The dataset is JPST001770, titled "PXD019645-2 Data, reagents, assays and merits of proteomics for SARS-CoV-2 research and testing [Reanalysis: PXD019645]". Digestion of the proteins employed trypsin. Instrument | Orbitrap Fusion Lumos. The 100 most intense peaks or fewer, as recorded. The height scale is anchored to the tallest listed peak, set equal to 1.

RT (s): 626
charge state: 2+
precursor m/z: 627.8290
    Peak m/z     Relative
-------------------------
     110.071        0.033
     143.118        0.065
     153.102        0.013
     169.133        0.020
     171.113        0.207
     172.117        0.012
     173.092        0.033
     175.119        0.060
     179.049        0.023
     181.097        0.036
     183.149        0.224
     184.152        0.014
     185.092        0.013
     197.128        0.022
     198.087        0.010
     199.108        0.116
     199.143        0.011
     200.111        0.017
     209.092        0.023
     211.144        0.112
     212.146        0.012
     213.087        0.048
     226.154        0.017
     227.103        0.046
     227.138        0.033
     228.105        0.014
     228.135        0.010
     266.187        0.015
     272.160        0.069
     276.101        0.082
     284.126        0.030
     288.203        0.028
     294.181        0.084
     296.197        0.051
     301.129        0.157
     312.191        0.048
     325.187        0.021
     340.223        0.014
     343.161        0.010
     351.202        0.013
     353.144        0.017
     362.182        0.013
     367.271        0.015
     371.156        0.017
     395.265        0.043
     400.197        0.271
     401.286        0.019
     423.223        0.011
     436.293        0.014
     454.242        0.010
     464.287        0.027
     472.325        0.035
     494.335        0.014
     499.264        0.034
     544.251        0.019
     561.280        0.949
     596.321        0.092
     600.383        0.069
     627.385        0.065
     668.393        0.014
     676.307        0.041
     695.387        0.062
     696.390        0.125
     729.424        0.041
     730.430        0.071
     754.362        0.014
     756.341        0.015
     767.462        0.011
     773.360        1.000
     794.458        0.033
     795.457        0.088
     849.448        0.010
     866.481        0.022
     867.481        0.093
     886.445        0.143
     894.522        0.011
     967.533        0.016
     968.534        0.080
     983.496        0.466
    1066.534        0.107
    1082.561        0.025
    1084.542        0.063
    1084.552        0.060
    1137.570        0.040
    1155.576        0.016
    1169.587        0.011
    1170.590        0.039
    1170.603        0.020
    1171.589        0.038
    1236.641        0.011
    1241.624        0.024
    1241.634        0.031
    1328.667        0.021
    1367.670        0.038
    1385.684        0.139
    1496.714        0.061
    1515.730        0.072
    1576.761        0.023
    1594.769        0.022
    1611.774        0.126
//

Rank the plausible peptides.
VATPLPDPMASR
ID confidence: 99%

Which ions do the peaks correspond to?
773.36 y7+; 561.28 y5+; 983.50 y9+; 183.15 internal-PL-CO; 171.11 b2+; 886.45 y8+; 199.11 internal-TP; 211.14 internal-PL; 1066.53 y10-H2O+; 294.18 internal-TPL-H2O; 272.16 b3+; 143.12 a2+; 1084.54 y10+; 175.12 y1+; 213.09 internal-PD; 312.19 internal-TPL; 676.31 y6+; 1137.57 y11-H2O+; 181.10 internal-TP-H2O; 173.09 internal-AT; 464.29 b5-H2O+; 544.25 y5-NH3+; 200.11 internal-TP isotope; 1155.58 y11+; 184.15 internal-PL-CO isotope; 153.10 b2-H2O+; 351.20 b4-H2O+; 185.09 internal-PD-CO; 172.12 b2+ isotope; 212.15 internal-PL isotope; 423.22 internal-PLPD

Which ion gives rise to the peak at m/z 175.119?
mz=175.119; ion=y1+; description=the last residue (R), charge 1+